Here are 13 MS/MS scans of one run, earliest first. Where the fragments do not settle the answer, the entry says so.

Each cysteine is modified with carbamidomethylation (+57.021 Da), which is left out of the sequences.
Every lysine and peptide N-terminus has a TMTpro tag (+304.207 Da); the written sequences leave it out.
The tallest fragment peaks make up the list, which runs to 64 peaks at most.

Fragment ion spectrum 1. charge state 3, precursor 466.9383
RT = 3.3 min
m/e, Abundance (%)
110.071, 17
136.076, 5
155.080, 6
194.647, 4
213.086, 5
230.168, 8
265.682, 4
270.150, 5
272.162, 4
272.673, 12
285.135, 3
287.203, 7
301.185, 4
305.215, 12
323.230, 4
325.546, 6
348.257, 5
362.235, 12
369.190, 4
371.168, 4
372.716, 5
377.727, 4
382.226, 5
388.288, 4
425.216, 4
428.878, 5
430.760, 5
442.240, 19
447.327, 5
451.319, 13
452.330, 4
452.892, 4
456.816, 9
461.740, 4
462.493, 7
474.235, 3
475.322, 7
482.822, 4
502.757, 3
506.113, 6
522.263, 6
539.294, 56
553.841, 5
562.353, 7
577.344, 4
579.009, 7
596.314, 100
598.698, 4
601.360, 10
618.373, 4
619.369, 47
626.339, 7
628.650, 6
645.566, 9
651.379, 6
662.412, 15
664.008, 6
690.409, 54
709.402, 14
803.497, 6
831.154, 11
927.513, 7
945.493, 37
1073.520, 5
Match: GISGAIGPP[Oxidation]GPR 65%
Assignments: 442.240 (y4), 539.294 (y5), 270.150 (y5^2), 596.314 (y6), 709.402 (y7), 362.235 (b1), 475.322 (b2), 562.353 (b3), 619.369 (b4), 690.409 (b5), 803.497 (b6), 425.216 (y4-NH3), 522.263 (y5-NH3), 601.360 (b4-H2O), 447.327 (a2), 662.412 (a5), 155.080 (internal GP), 305.215 (tag ion)

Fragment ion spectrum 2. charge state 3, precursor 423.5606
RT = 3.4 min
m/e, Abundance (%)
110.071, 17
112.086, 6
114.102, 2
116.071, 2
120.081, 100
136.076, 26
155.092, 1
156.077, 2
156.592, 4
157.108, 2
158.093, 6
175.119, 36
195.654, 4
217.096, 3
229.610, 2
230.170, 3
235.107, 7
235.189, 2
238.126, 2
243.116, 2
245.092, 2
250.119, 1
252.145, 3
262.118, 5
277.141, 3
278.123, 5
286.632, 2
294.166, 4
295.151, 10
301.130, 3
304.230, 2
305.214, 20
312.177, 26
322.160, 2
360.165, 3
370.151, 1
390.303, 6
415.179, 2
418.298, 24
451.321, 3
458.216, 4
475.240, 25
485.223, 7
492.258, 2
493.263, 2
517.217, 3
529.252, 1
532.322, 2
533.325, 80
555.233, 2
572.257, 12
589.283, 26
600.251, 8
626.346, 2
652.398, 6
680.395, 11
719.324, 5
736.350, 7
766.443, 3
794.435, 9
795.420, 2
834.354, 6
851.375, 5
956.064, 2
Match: LDFNYHR 99%
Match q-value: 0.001 | Organism: Homo sapiens | Order not shown by the fragments: none
Assignments: 175.119 (y1), 312.177 (y2), 156.592 (y2^2), 475.240 (y3), 238.126 (y3^2), 589.283 (y4), 736.350 (y5), 851.375 (y6), 418.298 (b1), 533.325 (b2), 680.395 (b3), 794.435 (b4), 157.108 (y1-H2O), 158.093 (y1-NH3), 294.166 (y2-H2O), 458.216 (y3-NH3), 229.610 (y3-NH3^2), 572.257 (y4-NH3), 286.632 (y4-NH3^2), 719.324 (y5-NH3), 360.165 (y5-NH3^2), 834.354 (y6-NH3), 390.303 (a1), 652.398 (a3), 766.443 (a4), 262.118 (internal FN), 301.130 (internal YH), 110.071 (imm(H)), 112.086 (imm(R-NH3)), 120.081 (imm(F)), 136.076 (imm(Y)), 305.214 (tag ion)

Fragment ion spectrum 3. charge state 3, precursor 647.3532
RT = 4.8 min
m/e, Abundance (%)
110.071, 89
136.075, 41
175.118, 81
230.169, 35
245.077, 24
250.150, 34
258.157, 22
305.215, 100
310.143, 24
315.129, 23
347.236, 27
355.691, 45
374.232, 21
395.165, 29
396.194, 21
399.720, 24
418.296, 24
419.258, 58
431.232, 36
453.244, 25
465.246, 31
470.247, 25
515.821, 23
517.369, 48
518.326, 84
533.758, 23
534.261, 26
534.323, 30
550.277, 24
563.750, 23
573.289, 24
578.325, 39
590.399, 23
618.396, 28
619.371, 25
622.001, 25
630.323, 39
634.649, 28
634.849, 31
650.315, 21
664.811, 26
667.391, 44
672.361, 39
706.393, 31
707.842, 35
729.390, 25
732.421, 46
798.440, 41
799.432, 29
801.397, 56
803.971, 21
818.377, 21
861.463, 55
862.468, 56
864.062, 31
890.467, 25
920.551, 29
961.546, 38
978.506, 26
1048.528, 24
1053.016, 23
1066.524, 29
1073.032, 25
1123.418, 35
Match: IVLQN[Deamidated]GAHEVFNHR picked at isotope +1 90%
Organism: Homo sapiens | Order not shown by the fragments: L3-N5, G6-H8, F11-H13
Assignments: 175.118 (y1), 573.289 (y4), 672.361 (y5), 801.397 (y6), 1066.524 (y9), 533.758 (y9^2), 418.296 (b1), 517.369 (b2), 1048.528 (y9-H2O), 110.071 (imm(H)), 305.215 (tag ion), 534.261 (y9^2 M+1)

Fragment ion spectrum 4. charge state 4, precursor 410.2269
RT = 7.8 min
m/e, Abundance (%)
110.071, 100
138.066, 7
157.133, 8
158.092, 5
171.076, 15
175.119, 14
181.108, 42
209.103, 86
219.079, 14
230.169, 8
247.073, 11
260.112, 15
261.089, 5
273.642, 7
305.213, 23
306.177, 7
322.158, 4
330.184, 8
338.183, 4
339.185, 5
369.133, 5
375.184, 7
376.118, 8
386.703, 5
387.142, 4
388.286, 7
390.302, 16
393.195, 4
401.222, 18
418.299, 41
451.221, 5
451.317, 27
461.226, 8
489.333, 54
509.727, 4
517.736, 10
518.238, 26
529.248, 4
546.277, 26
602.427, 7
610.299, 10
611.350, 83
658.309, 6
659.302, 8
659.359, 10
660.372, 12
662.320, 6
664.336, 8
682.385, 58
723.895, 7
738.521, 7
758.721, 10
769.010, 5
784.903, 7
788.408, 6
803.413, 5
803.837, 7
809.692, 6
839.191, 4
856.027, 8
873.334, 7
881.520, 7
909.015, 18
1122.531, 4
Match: LALDMEIHAYR picked at isotope +2 99%
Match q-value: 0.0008 | Organism: Homo sapiens | Order not shown by the fragments: D4-M5, H8-A9
Assignments: 175.119 (y1), 338.183 (y2), 546.277 (y4), 273.642 (y4^2), 659.359 (y5), 330.184 (y5^2), 788.408 (y6), 517.736 (y8^2), 418.299 (b1), 489.333 (b2), 158.092 (y1-NH3), 529.248 (y4-NH3), 451.221 (y7-H2O^2), 390.302 (a1), 376.118 (internal DME), 110.071 (imm(H)), 305.213 (tag ion), 518.238 (y8^2 M+1)

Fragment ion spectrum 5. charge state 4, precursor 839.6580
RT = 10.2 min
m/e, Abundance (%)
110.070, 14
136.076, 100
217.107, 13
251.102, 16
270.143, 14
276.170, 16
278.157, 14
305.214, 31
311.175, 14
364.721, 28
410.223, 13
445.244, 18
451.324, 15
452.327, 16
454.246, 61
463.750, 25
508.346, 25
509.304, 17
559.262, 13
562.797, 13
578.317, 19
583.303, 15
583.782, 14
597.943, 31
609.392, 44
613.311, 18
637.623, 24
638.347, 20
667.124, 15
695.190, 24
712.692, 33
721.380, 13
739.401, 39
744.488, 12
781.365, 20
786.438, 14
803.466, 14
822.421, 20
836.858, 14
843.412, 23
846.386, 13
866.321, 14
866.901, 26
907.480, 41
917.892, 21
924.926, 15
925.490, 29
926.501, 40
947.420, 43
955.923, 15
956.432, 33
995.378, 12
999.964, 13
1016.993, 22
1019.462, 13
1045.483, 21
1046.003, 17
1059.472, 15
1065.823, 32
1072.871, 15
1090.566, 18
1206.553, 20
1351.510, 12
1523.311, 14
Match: GFETVSYLLEGGSM[Oxidation]AHEDFCGHTGK picked at isotope +2 85%
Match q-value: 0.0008 | Organism: Homo sapiens | Order not shown by the fragments: G1-F2, V5-S6, Y7-E10, G11-E17, D18-C20, G21-H22
Assignments: 451.324 (y1), 508.346 (y2), 609.392 (y3), 803.466 (y5), 613.311 (y8^2), 955.923 (y15^2), 637.623 (y15^3), 509.304 (b2), 638.347 (b3), 739.401 (b4), 925.490 (b6), 364.721 (y4-H2O^2), 786.438 (y5-NH3), 846.386 (y12-H2O^2), 947.420 (y15-NH3^2), 1206.553 (y19-NH3^2), 721.380 (b4-H2O), 907.480 (b6-H2O), 110.070 (imm(H)), 136.076 (imm(Y)), 305.214 (tag ion), 926.501 (b6 M+1), 956.432 (y15^2 M+1)

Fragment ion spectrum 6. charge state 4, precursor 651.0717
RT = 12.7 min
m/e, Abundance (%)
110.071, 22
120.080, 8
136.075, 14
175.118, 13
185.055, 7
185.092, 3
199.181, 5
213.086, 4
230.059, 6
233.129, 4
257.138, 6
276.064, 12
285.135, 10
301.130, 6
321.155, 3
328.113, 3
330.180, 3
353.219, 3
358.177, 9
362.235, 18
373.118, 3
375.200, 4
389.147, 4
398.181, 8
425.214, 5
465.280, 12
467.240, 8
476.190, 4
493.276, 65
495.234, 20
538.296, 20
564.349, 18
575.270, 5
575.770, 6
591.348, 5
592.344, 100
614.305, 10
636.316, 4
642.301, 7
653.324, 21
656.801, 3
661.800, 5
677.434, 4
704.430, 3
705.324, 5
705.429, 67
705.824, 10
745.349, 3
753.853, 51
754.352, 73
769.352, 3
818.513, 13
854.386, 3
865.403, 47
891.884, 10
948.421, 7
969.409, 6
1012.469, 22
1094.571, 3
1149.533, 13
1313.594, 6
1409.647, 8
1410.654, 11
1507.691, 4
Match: GMVLLCDPPYHFPDDLSYR picked at isotope +2 99%
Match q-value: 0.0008 | Organism: Homo sapiens | Order not shown by the fragments: C6-D7, P13-D14, S17-Y18
Assignments: 175.118 (y1), 425.214 (y3), 538.296 (y4), 653.324 (y5), 865.403 (y7), 1012.469 (y8), 1149.533 (y9), 575.270 (y9^2), 656.801 (y10^2), 1409.647 (y11), 705.324 (y11^2), 753.853 (y12^2), 362.235 (b1), 493.276 (b2), 592.344 (b3), 705.429 (b4), 818.513 (b5), 321.155 (y2-NH3), 465.280 (a2), 564.349 (a3), 677.434 (a4), 185.092 (internal DP-CO), 213.086 (internal DP), 257.138 (internal HF-CO), 276.064 (internal CD), 285.135 (internal HF), 301.130 (internal YH), 328.113 (internal PDD), 358.177 (internal PPY), 373.118 (internal CDP), 389.147 (internal LCD), 398.181 (internal PYH), 495.234 (internal PPYH), 642.301 (internal PPYHF), 110.071 (imm(H)), 120.080 (imm(F)), 136.075 (imm(Y)), 575.770 (y9^2 M+1), 705.824 (y11^2 M+1), 754.352 (y12^2 M+1), 1410.654 (y11 M+1)

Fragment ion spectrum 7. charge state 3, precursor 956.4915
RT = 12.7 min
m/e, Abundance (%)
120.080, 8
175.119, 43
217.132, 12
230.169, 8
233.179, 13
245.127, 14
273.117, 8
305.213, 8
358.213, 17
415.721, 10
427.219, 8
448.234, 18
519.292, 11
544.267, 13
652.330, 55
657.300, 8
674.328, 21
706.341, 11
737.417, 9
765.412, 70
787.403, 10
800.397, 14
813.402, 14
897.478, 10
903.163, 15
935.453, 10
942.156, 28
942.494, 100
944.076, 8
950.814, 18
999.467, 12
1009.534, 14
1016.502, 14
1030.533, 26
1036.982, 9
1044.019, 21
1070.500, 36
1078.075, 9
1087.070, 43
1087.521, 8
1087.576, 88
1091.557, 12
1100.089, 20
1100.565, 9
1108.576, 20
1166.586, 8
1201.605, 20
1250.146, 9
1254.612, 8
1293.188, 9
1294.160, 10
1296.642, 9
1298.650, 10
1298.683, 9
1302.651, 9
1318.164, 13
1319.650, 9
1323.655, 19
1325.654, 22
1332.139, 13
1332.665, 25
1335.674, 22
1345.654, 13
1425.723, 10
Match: TMDLPFLEASTLRAGERPELCR picked at isotope +1 90%
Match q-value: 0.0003 | Organism: Homo sapiens | Order not shown by the fragments: T1-D3, P5-F6, L7-R13, G15-E16, P18-E19, L20-C21
Assignments: 175.119 (y1), 448.234 (y3), 674.328 (y5), 415.721 (y6^2), 1016.502 (y8), 1087.521 (y9), 544.267 (y9^2), 652.330 (b3), 765.412 (b4), 1009.534 (b6), 657.300 (y5-NH3), 813.402 (y6-NH3), 999.467 (y8-NH3), 1070.500 (y9-NH3), 519.292 (b2-H2O), 737.417 (a4), 358.213 (internal LPF), 120.080 (imm(F)), 305.213 (tag ion)

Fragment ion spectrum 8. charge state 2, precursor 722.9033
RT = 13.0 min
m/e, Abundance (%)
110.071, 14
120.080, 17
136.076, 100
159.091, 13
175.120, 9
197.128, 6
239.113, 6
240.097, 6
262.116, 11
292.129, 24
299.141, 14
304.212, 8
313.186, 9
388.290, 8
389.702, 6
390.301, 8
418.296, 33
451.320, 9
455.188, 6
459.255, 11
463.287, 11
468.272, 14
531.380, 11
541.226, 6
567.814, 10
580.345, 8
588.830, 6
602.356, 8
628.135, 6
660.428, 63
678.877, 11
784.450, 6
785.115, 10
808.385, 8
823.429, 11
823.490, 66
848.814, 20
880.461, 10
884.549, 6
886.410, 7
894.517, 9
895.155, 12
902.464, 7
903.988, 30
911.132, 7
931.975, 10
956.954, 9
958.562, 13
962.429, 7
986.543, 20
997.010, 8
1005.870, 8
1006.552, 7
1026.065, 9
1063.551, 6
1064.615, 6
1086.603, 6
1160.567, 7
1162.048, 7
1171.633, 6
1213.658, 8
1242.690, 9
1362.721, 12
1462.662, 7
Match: LIEYYQQLA 98%
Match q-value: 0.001 | Organism: Homo sapiens | Order not shown by the fragments: L8-A9
Assignments: 459.255 (y4), 418.296 (b1), 531.380 (b2), 660.428 (b3), 823.490 (b4), 986.543 (b5), 1242.690 (b7), 313.186 (y3-H2O), 390.301 (a1), 455.188 (internal YYQ), 136.076 (imm(Y))

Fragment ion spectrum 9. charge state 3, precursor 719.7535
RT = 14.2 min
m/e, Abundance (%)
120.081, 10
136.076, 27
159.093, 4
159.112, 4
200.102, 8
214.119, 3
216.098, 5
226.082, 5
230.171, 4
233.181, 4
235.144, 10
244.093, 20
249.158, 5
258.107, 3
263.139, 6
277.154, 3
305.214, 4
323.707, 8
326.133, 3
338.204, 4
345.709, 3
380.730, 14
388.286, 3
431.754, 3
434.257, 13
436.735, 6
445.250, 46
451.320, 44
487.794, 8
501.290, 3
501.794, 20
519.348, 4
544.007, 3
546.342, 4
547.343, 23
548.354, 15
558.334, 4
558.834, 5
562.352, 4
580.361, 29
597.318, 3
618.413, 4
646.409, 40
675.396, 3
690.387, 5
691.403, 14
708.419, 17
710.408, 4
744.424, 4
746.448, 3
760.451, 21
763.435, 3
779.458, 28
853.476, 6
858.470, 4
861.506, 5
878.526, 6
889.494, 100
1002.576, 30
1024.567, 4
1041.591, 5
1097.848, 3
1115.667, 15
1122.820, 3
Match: ELVNEIIYVAQEK picked at isotope +1 99%
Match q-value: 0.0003 | Organism: Homo sapiens | Order not shown by the fragments: none
Assignments: 451.320 (y1), 580.361 (y2), 708.419 (y3), 779.458 (y4), 878.526 (y5), 1041.591 (y6), 434.257 (b1), 547.343 (b2), 646.409 (b3), 760.451 (b4), 889.494 (b5), 1002.576 (b6), 1115.667 (b7), 562.352 (y2-H2O), 345.709 (y3-H2O^2), 861.506 (y5-NH3), 1024.567 (y6-NH3), 690.387 (y9-NH3^2), 519.348 (a2), 618.413 (a3), 200.102 (internal AQ), 214.119 (internal VN), 216.098 (internal NE-CO), 226.082 (internal NE-H2O), 235.144 (internal YV-CO), 244.093 (internal NE), 249.158 (internal IY-CO), 258.107 (internal QE), 263.139 (internal YV), 277.154 (internal IY), 136.076 (imm(Y)), 305.214 (tag ion)

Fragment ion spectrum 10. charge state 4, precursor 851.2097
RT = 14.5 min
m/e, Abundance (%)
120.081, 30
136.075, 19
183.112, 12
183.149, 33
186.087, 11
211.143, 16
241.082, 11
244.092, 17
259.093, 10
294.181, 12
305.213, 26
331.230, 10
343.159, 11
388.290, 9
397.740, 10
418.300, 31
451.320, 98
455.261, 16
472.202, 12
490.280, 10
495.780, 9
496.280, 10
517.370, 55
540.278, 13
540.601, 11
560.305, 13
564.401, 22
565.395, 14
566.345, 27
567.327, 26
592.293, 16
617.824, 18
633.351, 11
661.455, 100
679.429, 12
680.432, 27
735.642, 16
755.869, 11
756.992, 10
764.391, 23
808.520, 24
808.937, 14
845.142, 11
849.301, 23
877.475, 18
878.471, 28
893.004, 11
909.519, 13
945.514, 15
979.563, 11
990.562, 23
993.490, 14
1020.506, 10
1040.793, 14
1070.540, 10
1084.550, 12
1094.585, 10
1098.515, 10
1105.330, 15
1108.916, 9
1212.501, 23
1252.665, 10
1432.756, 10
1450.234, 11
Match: IVYNNADGTEINEVEVDPITTFPLK picked at isotope +2 90%
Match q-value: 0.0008 | Organism: Homo sapiens | Order not shown by the fragments: N4-A6, G8-T9, E10-T21
Assignments: 451.320 (y1), 564.401 (y2), 661.455 (y3), 331.230 (y3^2), 808.520 (y4), 418.300 (b1), 517.370 (b2), 680.432 (b3), 979.563 (b6), 1094.585 (b7), 1252.665 (b9), 244.092 (internal ADG), 472.202 (internal NEVE), 560.305 (internal PITTF), 120.081 (imm(F)), 136.075 (imm(Y)), 305.213 (tag ion)

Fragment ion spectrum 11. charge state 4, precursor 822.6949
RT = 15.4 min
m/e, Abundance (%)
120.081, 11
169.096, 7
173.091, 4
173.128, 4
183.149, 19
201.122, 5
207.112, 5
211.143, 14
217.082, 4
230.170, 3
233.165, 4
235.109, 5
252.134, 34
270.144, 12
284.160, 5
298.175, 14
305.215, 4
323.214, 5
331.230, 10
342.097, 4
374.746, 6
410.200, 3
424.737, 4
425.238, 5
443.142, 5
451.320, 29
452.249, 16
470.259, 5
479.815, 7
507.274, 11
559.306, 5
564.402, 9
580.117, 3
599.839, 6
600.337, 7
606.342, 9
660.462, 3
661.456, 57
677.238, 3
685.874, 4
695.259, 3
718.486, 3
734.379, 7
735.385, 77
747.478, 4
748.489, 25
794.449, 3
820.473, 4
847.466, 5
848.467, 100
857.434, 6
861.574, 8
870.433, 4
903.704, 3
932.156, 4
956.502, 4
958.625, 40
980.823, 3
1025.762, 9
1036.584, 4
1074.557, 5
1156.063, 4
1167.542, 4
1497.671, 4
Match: SDVEIPATVTAFSFEDDTVPLSPLK picked at isotope +1 90%
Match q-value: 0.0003 | Organism: Homo sapiens | Order not shown by the fragments: S1-D2, P6-V19
Assignments: 451.320 (y1), 564.402 (y2), 661.456 (y3), 331.230 (y3^2), 748.489 (y4), 374.746 (y4^2), 861.574 (y5), 958.625 (y6), 479.815 (y6^2), 507.274 (b2), 606.342 (b3), 735.385 (b4), 848.467 (b5), 820.473 (a5), 169.096 (internal PA), 173.091 (internal AT), 173.128 (internal TV-CO), 183.149 (internal IP-CO), 201.122 (internal TV), 207.112 (internal FS-CO), 211.143 (internal IP), 217.082 (internal DT), 235.109 (internal FS), 252.134 (internal PAT-H2O), 270.144 (internal PAT), 298.175 (internal TVP), 470.259 (internal PATVT), 120.081 (imm(F)), 305.215 (tag ion)

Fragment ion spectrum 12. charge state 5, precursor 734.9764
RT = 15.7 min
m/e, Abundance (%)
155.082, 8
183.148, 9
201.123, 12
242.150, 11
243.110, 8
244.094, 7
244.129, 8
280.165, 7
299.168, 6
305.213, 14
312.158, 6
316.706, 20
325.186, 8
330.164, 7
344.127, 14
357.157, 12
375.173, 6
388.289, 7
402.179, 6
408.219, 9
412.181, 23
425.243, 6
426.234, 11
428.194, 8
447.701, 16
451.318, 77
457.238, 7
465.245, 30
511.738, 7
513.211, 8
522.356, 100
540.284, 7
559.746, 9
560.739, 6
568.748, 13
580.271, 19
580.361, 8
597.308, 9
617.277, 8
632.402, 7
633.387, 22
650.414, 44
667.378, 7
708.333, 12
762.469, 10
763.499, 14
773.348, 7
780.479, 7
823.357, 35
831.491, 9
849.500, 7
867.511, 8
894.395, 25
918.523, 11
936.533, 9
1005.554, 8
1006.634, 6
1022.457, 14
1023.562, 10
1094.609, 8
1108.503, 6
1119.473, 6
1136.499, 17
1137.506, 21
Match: CDQDAQNPLSAGLQGACLMETVELLQAK picked at isotope +2 90%
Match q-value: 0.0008 | Organism: Homo sapiens | Order not shown by the fragments: P8-L24
Assignments: 451.318 (y1), 522.356 (y2), 650.414 (y3), 763.499 (y4), 465.245 (b1), 580.271 (b2), 708.333 (b3), 823.357 (b4), 894.395 (b5), 1022.457 (b6), 1136.499 (b7), 632.402 (y3-H2O), 633.387 (y3-NH3), 1119.473 (b7-NH3), 1108.503 (a7), 201.123 (internal LS), 242.150 (internal LQ), 243.110 (internal QN), 244.094 (internal DQ), 312.158 (internal ETV-H2O), 325.186 (internal NPL), 330.164 (internal ETV), 402.179 (internal GACL), 426.234 (internal PLSAG), 305.213 (tag ion), 1137.506 (b7 M+1)

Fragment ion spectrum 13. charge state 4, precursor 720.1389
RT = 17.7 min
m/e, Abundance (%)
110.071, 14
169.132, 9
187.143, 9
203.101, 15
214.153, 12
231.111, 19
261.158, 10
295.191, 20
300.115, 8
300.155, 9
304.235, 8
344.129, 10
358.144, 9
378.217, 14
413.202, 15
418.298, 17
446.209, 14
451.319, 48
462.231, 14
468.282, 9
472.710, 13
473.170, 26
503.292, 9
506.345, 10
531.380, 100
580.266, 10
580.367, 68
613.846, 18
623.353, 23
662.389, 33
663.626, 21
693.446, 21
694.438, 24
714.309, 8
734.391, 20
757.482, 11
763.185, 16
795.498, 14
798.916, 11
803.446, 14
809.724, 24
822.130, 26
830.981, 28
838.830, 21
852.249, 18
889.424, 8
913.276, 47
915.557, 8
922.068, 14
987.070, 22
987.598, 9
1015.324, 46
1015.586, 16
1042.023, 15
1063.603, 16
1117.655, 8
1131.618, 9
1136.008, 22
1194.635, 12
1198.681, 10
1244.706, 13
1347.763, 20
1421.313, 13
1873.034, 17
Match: LIPEMDQIFTEVEMTTLEK picked at isotope +2 90%
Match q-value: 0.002 | Organism: Homo sapiens | Order not shown by the fragments: P3-E4, M5-Q7, F9-T16
Assignments: 451.319 (y1), 580.367 (y2), 693.446 (y3), 418.298 (b1), 531.380 (b2), 757.482 (b4), 1131.618 (b7), 1244.706 (b8), 734.391 (y10-NH3^2), 358.144 (internal PEM), 473.170 (internal PEMD)

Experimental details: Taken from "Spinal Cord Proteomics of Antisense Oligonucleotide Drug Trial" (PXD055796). Sample organism: Homo sapiens. Sample conditions: run type: fraction series; material: spinal cord tissue; extract: high-pH reversed-phase peptide fraction; fraction: 87. Protease used: trypsin. Fragmentation by HCD; spectra measured on Orbitrap Astral.